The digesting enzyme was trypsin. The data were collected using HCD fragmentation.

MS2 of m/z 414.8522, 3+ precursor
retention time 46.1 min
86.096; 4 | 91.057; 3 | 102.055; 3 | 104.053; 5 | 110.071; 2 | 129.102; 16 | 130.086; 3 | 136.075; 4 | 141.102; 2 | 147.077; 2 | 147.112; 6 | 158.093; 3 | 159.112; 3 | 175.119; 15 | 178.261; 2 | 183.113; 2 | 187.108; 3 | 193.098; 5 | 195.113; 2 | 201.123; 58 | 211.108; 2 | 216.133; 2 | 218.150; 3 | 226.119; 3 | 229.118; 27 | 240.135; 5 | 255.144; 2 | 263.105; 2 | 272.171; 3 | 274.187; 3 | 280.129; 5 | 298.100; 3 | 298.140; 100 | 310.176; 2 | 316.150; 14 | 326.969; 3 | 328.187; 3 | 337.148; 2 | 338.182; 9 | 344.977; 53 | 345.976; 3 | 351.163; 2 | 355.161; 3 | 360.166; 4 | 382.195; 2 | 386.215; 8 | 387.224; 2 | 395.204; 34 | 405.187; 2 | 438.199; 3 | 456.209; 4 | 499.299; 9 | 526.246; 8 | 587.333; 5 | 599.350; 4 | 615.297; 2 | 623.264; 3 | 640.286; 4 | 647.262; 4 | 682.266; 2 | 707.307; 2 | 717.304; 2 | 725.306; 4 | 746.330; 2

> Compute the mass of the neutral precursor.
1241.535 Da; that is (m/z − 1.00728) times 3.

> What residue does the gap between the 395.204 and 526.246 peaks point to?
Difference 131.042, in line with methionine (M) (residue mass 131.040).

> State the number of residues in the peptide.
Residue count: 10.

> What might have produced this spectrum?
EKDTENMGYR
Confidence in the match: secure, 99%

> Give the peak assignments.
102.06 is a1; 104.05 is imm. M; 136.08 is imm. Y; 158.09 is y1-NH3; 175.12 is y1; 240.14 is b2-H2O; 338.18 is y2; 355.16 is b3-H2O; 395.20 is y3; 456.21 is b4-H2O; 526.25 is y4; 623.26 is y5-NH3; 640.29 is y5; 717.30 is b6

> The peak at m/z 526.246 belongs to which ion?
m/z 526.246 is y4: the last 4 residues (MGYR), charge 1+.